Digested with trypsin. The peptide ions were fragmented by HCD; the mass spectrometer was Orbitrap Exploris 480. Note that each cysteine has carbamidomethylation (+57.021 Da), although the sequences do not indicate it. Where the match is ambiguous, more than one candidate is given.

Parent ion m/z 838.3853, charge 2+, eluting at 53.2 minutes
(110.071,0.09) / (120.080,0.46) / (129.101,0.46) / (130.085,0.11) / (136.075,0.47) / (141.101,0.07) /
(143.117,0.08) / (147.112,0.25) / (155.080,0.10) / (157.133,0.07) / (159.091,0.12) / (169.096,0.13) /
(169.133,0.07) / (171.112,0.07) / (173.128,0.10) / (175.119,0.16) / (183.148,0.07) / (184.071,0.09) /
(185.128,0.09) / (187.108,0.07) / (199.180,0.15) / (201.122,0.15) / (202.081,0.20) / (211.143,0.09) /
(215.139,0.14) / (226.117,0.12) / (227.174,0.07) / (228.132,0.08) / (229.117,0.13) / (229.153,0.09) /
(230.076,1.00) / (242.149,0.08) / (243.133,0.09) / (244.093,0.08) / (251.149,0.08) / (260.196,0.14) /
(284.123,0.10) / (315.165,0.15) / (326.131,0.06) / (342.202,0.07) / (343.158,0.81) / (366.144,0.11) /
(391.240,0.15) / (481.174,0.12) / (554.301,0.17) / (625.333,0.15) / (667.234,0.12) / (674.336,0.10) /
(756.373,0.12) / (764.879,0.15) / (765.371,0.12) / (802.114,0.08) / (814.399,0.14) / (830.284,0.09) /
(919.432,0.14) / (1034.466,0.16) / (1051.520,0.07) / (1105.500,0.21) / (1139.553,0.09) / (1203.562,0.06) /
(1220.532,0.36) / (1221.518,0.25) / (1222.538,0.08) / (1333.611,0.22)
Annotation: y1 +K at 147.112 | y2 +L at 260.196 | y3 +M at 391.240 | y4 +Y at 554.301 | y5 +A at 625.333 | y6 +M at 756.373 | y7 +Y at 919.432 | y8 +D at 1034.466 | y9 +A at 1105.500 | y10 +D at 1220.532 | y11 +L at 1333.611 | b2 +ND at 230.076 | b3 +L at 343.158 | y1-H2O at 129.101 | y1-NH3 at 130.085 | b3-NH3 at 326.131 | a2 at 202.081 | a3 at 315.165 | internal-LL-CO at 199.180 | internal-DL-CO at 201.122 | internal-LL at 227.174 | internal-DL at 229.117 | internal-DLL at 342.202 | internal-YMA at 366.144 | internal-ADYM at 481.174 | immonium Y at 136.075
Possible sequences:
#1 NDLLDADYMAYMLK | 99%
Elemental formula: C74H114N16O24S2
Mass error: -4.3 ppm
Bonds covered: 12 of 13
Precursor neutral mass: 1674.756 Da
Specificity: one end was not made by the enzyme
Order taken from the database: N1-D2